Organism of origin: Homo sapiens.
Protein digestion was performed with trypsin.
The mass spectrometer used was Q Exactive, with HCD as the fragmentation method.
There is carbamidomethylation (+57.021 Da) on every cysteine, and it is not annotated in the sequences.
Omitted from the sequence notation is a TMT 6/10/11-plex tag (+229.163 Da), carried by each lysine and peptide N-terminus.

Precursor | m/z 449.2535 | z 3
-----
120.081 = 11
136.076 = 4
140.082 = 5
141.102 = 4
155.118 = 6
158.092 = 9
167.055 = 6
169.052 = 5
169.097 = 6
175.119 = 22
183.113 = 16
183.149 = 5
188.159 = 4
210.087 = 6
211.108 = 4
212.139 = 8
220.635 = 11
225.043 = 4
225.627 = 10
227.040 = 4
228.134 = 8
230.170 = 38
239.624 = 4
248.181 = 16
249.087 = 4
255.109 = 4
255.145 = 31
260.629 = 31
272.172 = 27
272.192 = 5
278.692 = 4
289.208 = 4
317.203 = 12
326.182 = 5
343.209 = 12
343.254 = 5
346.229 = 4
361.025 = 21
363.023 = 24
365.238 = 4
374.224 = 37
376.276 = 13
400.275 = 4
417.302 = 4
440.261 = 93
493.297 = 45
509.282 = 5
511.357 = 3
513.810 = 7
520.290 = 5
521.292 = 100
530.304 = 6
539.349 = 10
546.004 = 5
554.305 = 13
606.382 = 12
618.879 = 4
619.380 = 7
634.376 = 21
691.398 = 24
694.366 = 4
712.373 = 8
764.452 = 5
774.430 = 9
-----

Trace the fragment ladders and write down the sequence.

The precursor at m/z 449.2535 with charge 3+ has a neutral mass of 1344.739 Da.

y ions in order from the C-terminus, measured from water plus a proton (19.018):
y1 175.119: +156.101 = R
y2 272.172: +97.053 = P
y3 343.209: +71.037 = A
y4 440.261: +97.052 = P
y5 554.305: +114.044 = N
y7 712.373: +158.068 = maybe A + S, or G + T; order not shown
From the final y ion to the full peptide (MH+): 633.37 = residues left unassigned

For the b series, read from the N-terminus and start from a proton (1.007):
b1 317.203: +316.196 = S with the terminal +229.16
b2 374.224: +57.021 = G
b3 521.292: +147.068 = F
b4 634.376: +113.084 = L/I
b5 691.398: +57.022 = G

Given the precursor mass, the b ion at 691.398 and the y ion at 554.305 break bonds that are 101.05 apart: T

The matched sequence, SGFLGTNPAPR, has a theoretical mass of 1344.735 Da. Caveat: nothing in these steps tells L from I.

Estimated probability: 99%
Fragment annotation:
175.119,y1+
272.172,y2+
343.209,y3+
440.261,y4+
220.635,y4++
554.305,y5+
712.373,y7+
317.203,b1+
374.224,b2+
521.292,b3+
634.376,b4+
691.398,b5+
158.092,y1-NH3+
255.145,y2-NH3+
326.182,y3-NH3+
694.366,y7-H2O+
774.430,b6-H2O+
289.208,a1+
346.229,a2+
493.297,a3+
606.382,a4+
141.102,int(PA-CO)
169.097,int(PA)
120.081,imm(F)
230.170,intact tag